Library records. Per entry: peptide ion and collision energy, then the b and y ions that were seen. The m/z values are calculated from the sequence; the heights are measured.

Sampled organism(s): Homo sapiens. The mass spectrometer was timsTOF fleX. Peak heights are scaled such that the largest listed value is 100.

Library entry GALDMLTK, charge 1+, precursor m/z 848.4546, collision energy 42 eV
357.177 80.4 = b4, 488.217 100.0 = b5, 492.285 52.6 = y4, 601.301 64.9 = b6, 702.349 48.5 = b7

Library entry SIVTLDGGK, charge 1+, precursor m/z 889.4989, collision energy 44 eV
300.192 10.6 = b3, 376.183 67.2 = y4, 401.239 40.7 = b4, 489.267 43.4 = y5, 590.314 54.9 = y6, 686.372 42.5 = b7, 689.383 100.0 = y7, 743.393 37.2 = b8

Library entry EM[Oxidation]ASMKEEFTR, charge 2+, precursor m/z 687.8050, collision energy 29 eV
423.235 80.7 = y3, 552.278 67.7 = y4, 681.320 90.3 = y5, 809.415 19.4 = y6, 940.456 100.0 = y7, 1027.488 90.3 = y8, 1098.525 33.9 = y9

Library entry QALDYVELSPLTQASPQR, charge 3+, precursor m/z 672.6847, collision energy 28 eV
244.135 5.9 = y4 2+, 313.187 58.2 = b3, 394.206 74.5 = y7 2+, 400.230 52.9 = y3, 487.262 56.9 = y4, 499.275 100.0 = y9 2+, 542.791 61.4 = y10 2+, 558.299 42.5 = y5, 591.277 43.1 = b5, 663.854 49.7 = y12 2+,
686.358 65.4 = y6, 690.346 33.3 = b6, 787.406 58.8 = y7, 819.388 51.6 = b7, 900.490 32.0 = y8, 932.472 41.2 = b8, 997.543 57.5 = y9, 1019.504 21.6 = b9, 1084.575 33.3 = y10, 1229.641 32.7 = b11

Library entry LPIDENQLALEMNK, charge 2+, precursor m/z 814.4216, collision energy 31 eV
324.228 100.0 = b3, 392.196 65.4 = y3, 521.239 96.3 = y4, 568.298 55.6 = b5, 634.323 87.6 = y5, 682.341 25.9 = b6, 705.360 51.9 = y6, 810.399 59.3 = b7, 818.444 12.3 = y7, 923.483 23.5 = b8,
994.520 70.4 = b9, 1107.604 81.5 = b10, 1304.615 54.3 = y11, 1367.688 45.7 = b12, 1417.699 11.1 = y12

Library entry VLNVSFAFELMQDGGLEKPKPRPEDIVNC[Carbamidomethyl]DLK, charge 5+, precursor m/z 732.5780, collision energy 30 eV
327.203 81.0 = b3, 375.224 54.4 = y3, 426.271 92.4 = b4, 431.229 12.7 = y7 2+, 513.303 70.9 = b5, 660.372 41.8 = b6, 731.409 62.0 = b7, 748.366 41.8 = y6, 861.450 86.1 = y7, 878.477 84.8 = b8,
976.477 87.4 = y8, 1007.520 74.7 = b9, 1038.527 59.5 = b19 2+, 1054.562 100.0 = y18 2+, 1102.575 26.6 = b20 2+, 1120.604 24.0 = b10

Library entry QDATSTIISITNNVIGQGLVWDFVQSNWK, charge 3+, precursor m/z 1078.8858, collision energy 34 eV
333.192 52.9 = y2, 447.235 44.2 = y3, 534.267 68.8 = y4, 654.822 100.0 = y10 2+, 662.326 60.2 = y5, 711.364 43.5 = y11 2+, 717.341 67.4 = b7, 761.394 23.2 = y6, 803.904 21.0 = y13 2+, 830.425 79.0 = b8,
832.415 63.8 = y14 2+, 888.957 46.4 = y15 2+, 908.462 76.1 = y7, 917.457 29.7 = b9, 1023.489 48.6 = y8, 1030.542 39.8 = b10, 1052.534 42.0 = y18 2+, 1103.058 45.7 = y19 2+, 1159.600 39.1 = y20 2+, 1209.569 37.0 = y9,
1259.658 44.2 = y22 2+, 1308.637 42.7 = y10, 1458.743 13.8 = b14

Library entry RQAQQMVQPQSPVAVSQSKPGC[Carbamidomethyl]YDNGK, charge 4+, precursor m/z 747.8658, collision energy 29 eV
306.664 32.7 = b5 2+, 421.719 17.1 = b7 2+, 484.263 21.9 = b4, 485.748 44.4 = b8 2+, 612.321 21.9 = b5, 690.346 16.6 = b12 2+, 720.333 57.6 = y13 2+, 743.362 37.5 = b6, 813.320 12.2 = y7, 842.430 55.6 = b7,
897.428 32.2 = y17 2+, 910.372 30.7 = y8, 961.457 35.6 = y18 2+, 970.489 22.9 = b8, 1009.984 100.0 = y19 2+, 1074.013 27.8 = y20 2+, 1123.547 27.8 = y21 2+

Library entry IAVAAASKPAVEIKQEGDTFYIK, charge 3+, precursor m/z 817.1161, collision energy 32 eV
671.376 100.0 = y5, 933.504 63.1 = y16 2+, 972.467 50.0 = y8, 977.020 34.5 = y17 2+, 1048.057 61.9 = y19 2+, 1083.576 59.5 = y20 2+, 1100.526 59.5 = y9, 1108.636 10.7 = b12, 1221.720 27.4 = b13

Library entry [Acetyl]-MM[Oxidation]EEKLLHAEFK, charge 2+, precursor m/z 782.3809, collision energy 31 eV
294.181 65.1 = y2, 423.224 100.0 = y3, 494.261 42.5 = y4, 631.320 78.3 = y5, 985.583 20.8 = y8, 1070.501 41.5 = b8, 1141.538 60.4 = b9, 1270.581 24.5 = b10, 1417.649 29.2 = b11

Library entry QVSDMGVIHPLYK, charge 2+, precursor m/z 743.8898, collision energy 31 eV
310.176 65.1 = y2, 430.193 56.6 = b4, 520.313 50.0 = y4, 561.234 52.8 = b5, 657.372 39.6 = y5, 770.456 58.5 = y6, 830.408 72.7 = b8, 926.546 21.7 = y8, 967.467 47.2 = b9, 1057.586 100.0 = y9,
1259.645 30.2 = y11

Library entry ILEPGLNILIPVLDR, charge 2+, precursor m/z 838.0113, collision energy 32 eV
227.175 51.5 = b2, 356.218 47.8 = b3, 403.230 55.2 = y3, 510.292 38.1 = b5, 599.351 100.0 = y5, 623.376 47.0 = b6, 712.435 32.8 = y6, 737.419 41.8 = b7, 825.519 61.2 = y7, 850.503 39.6 = b8,
938.603 49.2 = y8, 963.587 31.3 = b9, 1052.646 39.6 = y9, 1076.671 28.4 = b10, 1165.730 35.1 = y10, 1319.805 34.3 = y12